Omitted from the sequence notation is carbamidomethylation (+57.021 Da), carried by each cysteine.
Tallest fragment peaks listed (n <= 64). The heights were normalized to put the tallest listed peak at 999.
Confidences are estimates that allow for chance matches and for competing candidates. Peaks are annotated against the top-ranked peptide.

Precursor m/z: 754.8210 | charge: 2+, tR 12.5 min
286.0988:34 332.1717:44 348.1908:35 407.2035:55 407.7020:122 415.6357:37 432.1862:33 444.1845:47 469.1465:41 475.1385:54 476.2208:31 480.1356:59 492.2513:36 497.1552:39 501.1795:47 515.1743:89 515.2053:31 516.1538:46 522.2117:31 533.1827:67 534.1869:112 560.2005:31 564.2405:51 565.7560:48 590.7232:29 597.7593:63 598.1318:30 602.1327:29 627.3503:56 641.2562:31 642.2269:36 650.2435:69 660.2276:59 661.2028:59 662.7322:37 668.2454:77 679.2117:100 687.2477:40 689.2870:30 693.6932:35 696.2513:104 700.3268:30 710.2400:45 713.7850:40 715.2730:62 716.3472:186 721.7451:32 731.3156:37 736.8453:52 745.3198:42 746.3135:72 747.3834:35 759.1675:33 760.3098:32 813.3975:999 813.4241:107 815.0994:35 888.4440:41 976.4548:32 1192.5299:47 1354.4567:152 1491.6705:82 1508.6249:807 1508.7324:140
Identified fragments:
  716.3472 y6
  813.3975 y7 +P
  407.2035 y7 2+
  976.4548 y8 +Y
  1192.5299 y10 +DT
  533.1827 b5
  696.2513 b6 +Y
  689.2870 y12-NH3 2+
  515.1743 b5-H2O
  516.1538 b5-NH3
  679.2117 b6-NH3
  746.3135 p-NH3 2+
Best hit: NSDDTYPPYSHGR (probable)
Molecular formula: C64H89N19O24 | Error: -3.5 ppm | Intensity explained: 35% | Cleavages seen: 4 of 12 | Measured neutral mass: 1507.627 Da | Residues whose order the peaks leave open: N1-D3, D4-T5, P8-R13

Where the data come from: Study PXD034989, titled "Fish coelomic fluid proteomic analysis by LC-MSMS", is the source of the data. Proteins were subjected to digestion with trypsin. The instrument was timsTOF Pro.